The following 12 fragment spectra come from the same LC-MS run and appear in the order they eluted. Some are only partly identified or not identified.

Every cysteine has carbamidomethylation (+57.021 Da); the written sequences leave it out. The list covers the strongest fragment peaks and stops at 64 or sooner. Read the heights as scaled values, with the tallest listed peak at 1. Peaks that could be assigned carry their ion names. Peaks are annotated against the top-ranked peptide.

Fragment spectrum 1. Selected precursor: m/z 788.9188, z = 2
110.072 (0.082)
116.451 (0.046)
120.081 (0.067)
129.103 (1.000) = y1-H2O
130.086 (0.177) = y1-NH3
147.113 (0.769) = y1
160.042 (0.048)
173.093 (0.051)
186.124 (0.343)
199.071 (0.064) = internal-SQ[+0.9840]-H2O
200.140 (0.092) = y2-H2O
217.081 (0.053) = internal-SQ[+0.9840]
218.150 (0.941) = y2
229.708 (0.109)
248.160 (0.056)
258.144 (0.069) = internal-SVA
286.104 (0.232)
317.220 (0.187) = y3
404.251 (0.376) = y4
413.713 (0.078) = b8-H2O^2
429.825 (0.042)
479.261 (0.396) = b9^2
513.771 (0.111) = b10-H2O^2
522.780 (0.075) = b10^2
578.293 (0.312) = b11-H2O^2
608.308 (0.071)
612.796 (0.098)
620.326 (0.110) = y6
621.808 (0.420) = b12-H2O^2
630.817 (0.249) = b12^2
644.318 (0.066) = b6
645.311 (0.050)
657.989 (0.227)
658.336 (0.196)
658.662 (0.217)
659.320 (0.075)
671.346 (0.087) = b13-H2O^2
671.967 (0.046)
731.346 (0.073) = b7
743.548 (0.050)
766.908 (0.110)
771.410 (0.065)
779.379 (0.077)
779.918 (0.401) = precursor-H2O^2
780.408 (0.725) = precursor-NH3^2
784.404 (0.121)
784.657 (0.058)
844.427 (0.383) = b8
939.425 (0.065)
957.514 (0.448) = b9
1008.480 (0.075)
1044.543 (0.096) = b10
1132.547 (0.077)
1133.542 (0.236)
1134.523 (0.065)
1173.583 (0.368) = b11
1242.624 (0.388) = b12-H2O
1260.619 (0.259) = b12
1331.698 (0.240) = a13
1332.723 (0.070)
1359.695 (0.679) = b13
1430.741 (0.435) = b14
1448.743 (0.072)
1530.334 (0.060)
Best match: RGNNTTSLLSQ[+0.9840]SVAK
Certainty: confident, 99%
Alternative assignments: none in contention
Measured neutral mass: 1575.823 Da

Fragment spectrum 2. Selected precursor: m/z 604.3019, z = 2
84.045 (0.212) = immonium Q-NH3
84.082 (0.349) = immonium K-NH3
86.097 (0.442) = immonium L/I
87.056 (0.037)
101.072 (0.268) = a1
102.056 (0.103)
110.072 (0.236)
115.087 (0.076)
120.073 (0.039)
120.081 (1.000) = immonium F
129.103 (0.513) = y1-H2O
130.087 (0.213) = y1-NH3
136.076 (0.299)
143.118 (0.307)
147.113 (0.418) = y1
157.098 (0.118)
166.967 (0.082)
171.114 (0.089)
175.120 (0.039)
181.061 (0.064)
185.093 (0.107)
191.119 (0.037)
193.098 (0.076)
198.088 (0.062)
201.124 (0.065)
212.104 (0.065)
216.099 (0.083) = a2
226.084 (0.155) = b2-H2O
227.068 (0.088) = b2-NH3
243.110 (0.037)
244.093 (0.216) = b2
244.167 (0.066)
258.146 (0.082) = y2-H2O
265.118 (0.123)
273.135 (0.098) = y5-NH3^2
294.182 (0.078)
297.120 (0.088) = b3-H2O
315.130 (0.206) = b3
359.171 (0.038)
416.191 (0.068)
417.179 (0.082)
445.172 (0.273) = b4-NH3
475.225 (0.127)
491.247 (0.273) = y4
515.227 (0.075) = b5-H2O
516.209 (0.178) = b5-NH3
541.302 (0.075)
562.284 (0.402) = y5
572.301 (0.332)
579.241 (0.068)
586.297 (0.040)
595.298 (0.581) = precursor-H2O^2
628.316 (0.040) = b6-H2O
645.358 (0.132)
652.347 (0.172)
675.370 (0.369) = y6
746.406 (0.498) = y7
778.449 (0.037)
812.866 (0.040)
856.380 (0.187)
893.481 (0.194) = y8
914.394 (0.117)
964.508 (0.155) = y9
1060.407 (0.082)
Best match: QDAFALASQQ[+0.9840]K
Certainty: possible, 60%
Alternative assignments: QDAFALASQ[+0.9840]QK [unlikely, 35%]
The doubt is over which residue is modified.
Measured neutral mass: 1206.589 Da

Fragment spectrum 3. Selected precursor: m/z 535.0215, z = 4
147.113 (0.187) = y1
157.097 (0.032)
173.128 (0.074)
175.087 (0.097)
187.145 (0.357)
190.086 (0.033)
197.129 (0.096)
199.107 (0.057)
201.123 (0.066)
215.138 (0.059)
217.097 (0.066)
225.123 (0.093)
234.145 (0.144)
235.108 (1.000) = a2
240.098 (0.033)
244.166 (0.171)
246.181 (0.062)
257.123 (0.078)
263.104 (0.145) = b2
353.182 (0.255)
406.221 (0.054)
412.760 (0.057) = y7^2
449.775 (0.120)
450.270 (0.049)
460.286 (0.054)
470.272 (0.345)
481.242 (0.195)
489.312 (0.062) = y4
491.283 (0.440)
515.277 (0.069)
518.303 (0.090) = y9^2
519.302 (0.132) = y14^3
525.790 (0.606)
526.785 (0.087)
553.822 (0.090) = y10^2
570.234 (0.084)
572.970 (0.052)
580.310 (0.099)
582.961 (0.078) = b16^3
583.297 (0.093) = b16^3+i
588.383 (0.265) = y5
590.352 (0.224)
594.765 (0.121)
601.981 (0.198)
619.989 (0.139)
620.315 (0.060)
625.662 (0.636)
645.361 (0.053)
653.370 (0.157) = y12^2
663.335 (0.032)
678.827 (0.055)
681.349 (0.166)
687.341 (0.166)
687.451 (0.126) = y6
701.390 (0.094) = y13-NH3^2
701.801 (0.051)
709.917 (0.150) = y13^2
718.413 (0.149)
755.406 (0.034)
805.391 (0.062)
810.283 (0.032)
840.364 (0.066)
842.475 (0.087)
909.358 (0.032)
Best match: DFASCHLAQAPNHVVVSRK via the M+1 peak
Certainty: unlikely, 35%
Alternative assignments: DFASCHLAQ[+0.9840]APNHVVVSRK [unlikely, 5%]
Deamidation and a 13C precursor both add about 1 Da.
Measured neutral mass: 2136.057 Da (M+1 peak)

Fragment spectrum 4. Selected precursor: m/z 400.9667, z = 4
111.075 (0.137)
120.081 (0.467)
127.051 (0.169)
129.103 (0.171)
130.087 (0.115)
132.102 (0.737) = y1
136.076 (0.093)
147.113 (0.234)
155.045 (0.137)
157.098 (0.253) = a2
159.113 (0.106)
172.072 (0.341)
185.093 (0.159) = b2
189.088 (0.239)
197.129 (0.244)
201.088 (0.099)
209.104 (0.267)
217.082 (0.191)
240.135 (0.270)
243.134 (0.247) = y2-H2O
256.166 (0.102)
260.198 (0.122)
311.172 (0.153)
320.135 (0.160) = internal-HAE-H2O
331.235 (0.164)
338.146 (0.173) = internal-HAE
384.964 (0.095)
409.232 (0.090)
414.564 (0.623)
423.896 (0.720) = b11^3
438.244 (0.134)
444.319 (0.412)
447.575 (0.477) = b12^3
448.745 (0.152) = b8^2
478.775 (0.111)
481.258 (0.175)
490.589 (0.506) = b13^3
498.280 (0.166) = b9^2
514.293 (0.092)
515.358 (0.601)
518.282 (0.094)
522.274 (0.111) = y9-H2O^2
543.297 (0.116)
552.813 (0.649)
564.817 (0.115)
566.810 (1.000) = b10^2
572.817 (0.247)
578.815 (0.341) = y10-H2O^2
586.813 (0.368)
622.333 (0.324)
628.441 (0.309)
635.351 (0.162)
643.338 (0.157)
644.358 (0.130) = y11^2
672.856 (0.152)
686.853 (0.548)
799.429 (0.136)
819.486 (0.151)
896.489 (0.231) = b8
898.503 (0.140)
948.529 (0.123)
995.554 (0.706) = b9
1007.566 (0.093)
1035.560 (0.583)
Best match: PSELLRAEVHHAEL
Certainty: confident, 99%
Alternative assignments: none in contention
Measured neutral mass: 1599.838 Da

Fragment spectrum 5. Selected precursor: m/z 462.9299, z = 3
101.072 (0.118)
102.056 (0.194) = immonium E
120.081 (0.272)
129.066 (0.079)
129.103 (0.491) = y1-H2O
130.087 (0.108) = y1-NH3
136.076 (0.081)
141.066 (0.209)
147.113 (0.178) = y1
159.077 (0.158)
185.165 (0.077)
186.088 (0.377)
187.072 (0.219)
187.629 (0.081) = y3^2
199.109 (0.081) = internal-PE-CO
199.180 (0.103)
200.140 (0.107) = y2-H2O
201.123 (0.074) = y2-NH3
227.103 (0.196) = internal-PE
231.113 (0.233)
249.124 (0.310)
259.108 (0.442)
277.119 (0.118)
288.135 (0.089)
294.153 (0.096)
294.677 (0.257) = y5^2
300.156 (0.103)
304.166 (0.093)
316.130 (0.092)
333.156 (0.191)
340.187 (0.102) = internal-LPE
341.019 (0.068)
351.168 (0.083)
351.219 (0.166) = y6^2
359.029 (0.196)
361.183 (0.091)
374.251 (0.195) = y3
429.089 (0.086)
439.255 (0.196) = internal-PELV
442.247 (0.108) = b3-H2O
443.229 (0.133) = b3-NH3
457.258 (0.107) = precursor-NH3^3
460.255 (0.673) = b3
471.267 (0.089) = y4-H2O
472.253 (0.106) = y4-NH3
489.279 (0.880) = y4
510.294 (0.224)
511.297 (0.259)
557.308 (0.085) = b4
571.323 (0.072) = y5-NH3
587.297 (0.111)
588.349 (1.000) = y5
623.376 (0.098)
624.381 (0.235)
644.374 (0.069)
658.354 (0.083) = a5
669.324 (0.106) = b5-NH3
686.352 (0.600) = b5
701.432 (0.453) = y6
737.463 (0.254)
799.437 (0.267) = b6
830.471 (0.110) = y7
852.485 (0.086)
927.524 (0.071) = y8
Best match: KW[+31.9898]LPELVDRAK
Certainty: probable, 90%
Alternative assignments: none in contention
Measured neutral mass: 1385.768 Da

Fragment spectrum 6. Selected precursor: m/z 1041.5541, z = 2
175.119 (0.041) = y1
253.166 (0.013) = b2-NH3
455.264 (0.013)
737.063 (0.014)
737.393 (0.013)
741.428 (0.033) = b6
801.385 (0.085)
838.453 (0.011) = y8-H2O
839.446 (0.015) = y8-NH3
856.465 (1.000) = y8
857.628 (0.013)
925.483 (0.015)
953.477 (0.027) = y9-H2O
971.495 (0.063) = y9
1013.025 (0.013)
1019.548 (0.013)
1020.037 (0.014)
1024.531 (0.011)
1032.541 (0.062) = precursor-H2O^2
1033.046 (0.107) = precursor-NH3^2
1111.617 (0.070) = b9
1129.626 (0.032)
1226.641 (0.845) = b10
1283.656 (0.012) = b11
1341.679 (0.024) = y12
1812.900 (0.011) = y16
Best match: IRTLQEQLEN[+0.9840]GPNTQLAR
Certainty: probable, 90%
Alternative assignments: none in contention
Measured neutral mass: 2081.094 Da

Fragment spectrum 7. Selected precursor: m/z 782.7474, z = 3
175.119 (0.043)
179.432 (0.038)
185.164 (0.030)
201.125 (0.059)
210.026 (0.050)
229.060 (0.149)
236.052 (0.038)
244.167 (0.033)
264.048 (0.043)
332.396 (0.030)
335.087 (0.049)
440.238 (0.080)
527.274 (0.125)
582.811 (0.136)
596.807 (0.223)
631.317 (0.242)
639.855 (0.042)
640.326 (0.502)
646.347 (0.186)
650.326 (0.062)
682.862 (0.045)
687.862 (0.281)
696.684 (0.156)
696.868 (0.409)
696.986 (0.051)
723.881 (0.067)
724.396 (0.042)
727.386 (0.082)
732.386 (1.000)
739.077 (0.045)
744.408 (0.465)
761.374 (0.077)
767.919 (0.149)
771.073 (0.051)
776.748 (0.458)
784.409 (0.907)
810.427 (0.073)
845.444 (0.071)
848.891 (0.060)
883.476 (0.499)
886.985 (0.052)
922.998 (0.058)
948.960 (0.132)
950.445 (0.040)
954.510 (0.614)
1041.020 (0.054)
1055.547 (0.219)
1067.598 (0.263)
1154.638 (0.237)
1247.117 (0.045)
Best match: no peptide assigned
Measured neutral mass: 2345.220 Da

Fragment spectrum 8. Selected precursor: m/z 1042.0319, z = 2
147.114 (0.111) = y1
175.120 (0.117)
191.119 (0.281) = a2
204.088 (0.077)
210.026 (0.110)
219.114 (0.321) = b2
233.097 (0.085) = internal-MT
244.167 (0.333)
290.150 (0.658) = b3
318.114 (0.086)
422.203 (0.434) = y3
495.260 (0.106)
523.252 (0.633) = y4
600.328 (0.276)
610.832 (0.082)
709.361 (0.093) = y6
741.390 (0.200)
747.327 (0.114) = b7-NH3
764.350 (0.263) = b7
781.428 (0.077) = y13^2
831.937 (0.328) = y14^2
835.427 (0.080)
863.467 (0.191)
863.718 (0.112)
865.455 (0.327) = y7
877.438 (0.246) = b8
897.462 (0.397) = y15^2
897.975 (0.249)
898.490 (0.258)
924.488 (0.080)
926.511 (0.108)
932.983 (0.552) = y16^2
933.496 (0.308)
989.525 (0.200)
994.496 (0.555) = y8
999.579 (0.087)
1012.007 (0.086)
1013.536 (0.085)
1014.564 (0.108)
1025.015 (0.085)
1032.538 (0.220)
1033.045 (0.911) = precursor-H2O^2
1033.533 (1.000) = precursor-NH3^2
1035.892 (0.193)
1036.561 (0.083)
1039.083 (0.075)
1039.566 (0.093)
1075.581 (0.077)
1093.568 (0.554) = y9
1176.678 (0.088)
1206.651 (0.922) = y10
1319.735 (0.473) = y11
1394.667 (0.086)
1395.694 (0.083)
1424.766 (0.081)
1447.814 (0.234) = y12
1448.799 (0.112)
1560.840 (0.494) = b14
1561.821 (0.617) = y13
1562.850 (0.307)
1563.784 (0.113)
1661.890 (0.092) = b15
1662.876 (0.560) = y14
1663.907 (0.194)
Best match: AFAMTNQILVERSVTGW[+31.9898]K
Certainty: probable, 90%
Alternative assignments: none in contention
Measured neutral mass: 2082.049 Da

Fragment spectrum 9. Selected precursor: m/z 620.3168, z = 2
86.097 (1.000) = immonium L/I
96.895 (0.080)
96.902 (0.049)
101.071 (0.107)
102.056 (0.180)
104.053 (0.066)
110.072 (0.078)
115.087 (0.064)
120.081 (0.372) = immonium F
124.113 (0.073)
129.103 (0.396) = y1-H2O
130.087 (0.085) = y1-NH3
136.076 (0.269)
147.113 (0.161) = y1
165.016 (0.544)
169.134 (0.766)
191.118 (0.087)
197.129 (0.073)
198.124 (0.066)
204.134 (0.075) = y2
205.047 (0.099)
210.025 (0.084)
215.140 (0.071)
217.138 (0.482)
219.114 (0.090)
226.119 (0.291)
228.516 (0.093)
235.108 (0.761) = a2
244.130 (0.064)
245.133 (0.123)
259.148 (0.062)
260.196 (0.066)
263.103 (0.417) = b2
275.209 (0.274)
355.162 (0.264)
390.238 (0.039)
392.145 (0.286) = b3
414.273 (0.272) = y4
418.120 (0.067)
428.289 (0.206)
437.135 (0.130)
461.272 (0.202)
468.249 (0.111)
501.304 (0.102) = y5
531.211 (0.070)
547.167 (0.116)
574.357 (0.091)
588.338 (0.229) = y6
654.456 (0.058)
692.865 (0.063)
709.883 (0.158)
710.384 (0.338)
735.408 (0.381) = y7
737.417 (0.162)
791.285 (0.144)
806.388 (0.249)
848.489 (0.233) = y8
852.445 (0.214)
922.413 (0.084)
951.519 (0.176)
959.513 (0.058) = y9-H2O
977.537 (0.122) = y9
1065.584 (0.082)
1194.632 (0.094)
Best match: DFQ[+0.9840]LFSSPLGK
Certainty: confident, 99%
Alternative assignments: none in contention
Measured neutral mass: 1238.619 Da

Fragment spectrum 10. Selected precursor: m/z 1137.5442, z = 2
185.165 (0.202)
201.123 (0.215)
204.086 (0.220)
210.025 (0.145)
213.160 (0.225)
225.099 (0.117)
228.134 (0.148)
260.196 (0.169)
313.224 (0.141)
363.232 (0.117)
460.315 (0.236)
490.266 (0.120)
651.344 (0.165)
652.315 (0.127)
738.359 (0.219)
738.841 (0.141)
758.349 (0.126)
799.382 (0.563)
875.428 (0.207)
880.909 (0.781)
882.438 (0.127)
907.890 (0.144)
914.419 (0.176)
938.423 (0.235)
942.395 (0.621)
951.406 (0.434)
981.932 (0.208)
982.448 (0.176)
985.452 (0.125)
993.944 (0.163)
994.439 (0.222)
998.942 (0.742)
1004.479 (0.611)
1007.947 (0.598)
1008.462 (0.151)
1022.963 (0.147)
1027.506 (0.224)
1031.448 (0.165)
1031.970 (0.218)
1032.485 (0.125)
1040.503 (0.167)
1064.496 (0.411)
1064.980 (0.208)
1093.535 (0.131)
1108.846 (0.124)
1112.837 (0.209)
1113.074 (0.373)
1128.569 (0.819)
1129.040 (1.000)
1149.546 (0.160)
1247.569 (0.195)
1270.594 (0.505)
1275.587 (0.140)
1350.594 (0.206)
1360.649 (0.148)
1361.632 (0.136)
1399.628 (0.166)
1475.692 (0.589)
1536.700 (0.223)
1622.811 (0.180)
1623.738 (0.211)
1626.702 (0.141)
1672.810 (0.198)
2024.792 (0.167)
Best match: unassigned
Measured neutral mass: 2273.074 Da

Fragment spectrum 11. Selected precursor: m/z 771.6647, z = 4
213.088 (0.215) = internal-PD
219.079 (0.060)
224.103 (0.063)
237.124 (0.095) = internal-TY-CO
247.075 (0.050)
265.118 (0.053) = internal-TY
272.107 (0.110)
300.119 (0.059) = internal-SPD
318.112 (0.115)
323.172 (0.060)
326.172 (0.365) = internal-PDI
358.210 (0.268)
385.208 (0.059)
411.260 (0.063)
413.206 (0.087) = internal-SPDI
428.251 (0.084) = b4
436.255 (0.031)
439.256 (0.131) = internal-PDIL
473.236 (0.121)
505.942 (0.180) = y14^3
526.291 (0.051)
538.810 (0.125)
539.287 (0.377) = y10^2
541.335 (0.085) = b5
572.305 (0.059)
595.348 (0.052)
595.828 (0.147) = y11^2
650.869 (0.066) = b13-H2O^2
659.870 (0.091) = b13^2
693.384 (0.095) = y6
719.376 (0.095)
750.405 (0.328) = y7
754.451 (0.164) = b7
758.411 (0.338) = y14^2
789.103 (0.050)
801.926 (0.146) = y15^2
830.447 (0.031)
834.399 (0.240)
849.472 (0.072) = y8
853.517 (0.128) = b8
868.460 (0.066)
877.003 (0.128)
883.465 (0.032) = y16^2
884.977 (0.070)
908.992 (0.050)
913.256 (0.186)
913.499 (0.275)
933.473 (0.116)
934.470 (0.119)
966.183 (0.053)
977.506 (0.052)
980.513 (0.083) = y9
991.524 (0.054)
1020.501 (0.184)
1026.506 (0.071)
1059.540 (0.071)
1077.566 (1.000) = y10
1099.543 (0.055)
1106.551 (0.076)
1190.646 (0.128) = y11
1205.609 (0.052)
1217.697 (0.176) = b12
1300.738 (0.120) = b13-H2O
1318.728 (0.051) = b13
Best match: KADIINVVN[-17.0265]GPITYSPDILPMVGPHQGVR
Certainty: likely, 70%
Alternative assignments: none in contention
Measured neutral mass: 3082.630 Da

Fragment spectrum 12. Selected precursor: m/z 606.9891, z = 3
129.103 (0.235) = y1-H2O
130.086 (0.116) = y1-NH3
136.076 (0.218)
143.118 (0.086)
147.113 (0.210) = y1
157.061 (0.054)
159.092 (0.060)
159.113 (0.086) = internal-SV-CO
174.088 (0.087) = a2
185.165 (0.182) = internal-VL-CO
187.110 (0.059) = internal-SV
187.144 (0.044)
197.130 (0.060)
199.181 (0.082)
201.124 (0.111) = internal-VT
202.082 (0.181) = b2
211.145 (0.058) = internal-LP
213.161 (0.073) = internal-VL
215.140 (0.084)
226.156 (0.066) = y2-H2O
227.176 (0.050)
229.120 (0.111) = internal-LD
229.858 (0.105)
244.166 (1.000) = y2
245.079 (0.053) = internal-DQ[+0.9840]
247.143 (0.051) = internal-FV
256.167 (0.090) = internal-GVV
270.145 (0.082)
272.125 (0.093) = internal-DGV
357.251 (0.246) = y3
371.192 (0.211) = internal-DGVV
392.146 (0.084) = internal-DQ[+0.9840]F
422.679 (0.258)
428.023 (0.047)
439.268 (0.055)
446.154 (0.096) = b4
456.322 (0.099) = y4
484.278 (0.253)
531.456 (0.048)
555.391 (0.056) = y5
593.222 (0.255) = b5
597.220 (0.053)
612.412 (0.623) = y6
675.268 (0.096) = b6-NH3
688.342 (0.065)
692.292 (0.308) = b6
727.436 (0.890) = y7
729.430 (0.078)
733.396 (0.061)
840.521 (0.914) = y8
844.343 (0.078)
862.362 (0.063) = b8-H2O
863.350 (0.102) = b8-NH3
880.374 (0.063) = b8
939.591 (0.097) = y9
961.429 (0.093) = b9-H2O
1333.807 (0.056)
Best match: NSDQ[+0.9840]FVTSVLDGVVLPK
Certainty: probable, 90%
Alternative assignments: none in contention
Measured neutral mass: 1817.945 Da

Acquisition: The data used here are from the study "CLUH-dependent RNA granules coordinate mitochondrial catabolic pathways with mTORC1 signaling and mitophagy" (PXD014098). Species of origin: Mus musculus. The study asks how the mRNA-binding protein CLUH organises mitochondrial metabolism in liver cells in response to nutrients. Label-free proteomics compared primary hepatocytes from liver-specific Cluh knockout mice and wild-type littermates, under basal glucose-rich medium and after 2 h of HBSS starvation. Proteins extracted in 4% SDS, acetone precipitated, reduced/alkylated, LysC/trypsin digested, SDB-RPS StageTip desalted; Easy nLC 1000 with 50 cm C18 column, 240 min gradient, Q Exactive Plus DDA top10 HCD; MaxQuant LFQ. Sample details: material: primary hepatocytes; genotype: liver-specific Cluh knockout. Protease: trypsin. Note that fragmentation was by HCD.